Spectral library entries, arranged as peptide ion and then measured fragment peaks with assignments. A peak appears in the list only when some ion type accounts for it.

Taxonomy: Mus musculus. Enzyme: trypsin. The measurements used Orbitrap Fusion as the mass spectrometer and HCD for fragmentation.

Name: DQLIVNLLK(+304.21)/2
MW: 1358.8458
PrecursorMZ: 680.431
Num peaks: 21
199.181 40 internal-LI-CO
214.119 40 internal-VN
216.099 37 a(2)
226.083 30 b(2)-H2O
227.067 104 b(2)-NH3
227.176 40 internal-LI
228.134 28 internal-NL
244.093 999 b(2)
305.216 61 whole tag
327.204 82 internal-IVN
340.152 39 b(3)-NH3
357.178 609 b(3)
451.322 447 y(1)
470.262 110 b(4)
564.406 450 y(2)
677.489 167 y(3)
683.373 31 b(6)
774.504 29 y(4)-NH3
791.532 293 y(4)
890.600 331 y(5)
1003.682 75 y(6)
Match confidence: 99%

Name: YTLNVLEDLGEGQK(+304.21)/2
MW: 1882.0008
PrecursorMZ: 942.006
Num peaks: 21
136.076 207 Y immonium
214.119 141 internal-NV
228.135 166 internal-LN
247.108 144 b(2)-H2O
265.119 148 b(2)
305.216 254 whole tag
327.202 130 internal-LNV
360.193 146 b(3)-H2O
451.322 999 y(1)
475.220 108 b(4)-NH3
492.247 130 b(4)
579.381 173 y(2)
591.314 156 b(5)
636.402 435 y(3)
765.448 148 y(4)
822.467 577 y(5)
935.548 173 y(6)
1050.582 224 y(7)
1051.581 252 y(7) isotope
1179.620 250 y(8)
1292.700 181 y(9)
Match confidence: 99%

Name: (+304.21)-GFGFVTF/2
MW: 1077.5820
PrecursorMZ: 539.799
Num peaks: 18
120.081 476 F immonium
166.087 380 y(1)
173.129 38 internal-VT-CO
201.124 85 internal-VT
249.124 74 y(2)-H2O
267.135 322 y(2)
305.216 13 whole tag
348.193 34 y(3)-H2O
362.237 100 b(1)
481.311 43 a(2)
509.306 139 b(2)
566.328 699 b(3)
685.401 601 a(4)
713.396 999 b(4)
784.469 109 a(5)
812.464 181 b(5)
895.502 21 b(6)-H2O
913.507 12 b(6)
Match confidence: 99%